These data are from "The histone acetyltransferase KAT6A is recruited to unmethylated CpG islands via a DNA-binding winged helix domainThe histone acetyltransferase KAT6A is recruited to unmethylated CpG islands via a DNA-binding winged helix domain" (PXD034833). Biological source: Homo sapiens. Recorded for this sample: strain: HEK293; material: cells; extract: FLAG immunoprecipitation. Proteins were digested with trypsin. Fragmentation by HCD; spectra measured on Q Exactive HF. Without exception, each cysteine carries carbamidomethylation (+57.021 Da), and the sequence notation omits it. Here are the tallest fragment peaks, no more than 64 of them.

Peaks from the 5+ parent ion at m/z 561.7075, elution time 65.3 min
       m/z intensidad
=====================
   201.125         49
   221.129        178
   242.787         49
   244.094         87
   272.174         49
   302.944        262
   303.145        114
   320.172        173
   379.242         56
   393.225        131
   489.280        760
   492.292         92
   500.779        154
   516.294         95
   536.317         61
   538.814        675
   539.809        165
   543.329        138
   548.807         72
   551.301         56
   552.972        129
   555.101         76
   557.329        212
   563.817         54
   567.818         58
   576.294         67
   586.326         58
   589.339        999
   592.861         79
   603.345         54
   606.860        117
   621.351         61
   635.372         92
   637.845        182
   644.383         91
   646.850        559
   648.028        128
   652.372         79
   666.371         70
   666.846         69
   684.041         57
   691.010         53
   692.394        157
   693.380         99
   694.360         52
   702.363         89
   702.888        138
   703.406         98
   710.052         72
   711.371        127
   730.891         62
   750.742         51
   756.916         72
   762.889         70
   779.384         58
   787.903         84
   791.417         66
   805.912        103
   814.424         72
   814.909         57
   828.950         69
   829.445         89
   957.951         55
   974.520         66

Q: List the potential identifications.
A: YRPVKLNEIVGNEDTVSRLEVFAR [near certain]

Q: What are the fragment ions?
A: 201.125: internal TV, 244.094: internal NE, 303.145: b2-NH3, 320.172: b2, 379.242: b6 2+, 393.225: y3, 489.280: y8 2+, 492.292: y4, 500.779: b8 2+, 516.294: b4, 538.814: y9 2+, 548.807: b9-NH3 2+, 557.329: b9 2+, 589.339: y10 2+, 606.860: b10 2+, 635.372: b11 2+, 637.845: y11-H2O 2+, 644.383: b5, 646.850: y11 2+, 692.394: b12 2+, 702.363: y12-H2O 2+, 711.371: y12 2+, 756.916: b13 2+, 787.903: y14-H2O 2+, 805.912: b14-NH3 2+, 814.424: b14 2+

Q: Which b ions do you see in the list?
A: b2, b4, b5, b6, b8, b9, b10, b11, b12, b13 and b14.

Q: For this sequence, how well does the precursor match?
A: The calculated m/z comes out at 561.7069, for an error of +1.1 ppm.

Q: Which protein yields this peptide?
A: Replication factor C subunit 2 (RFC2, P35250), residues 42 to 65.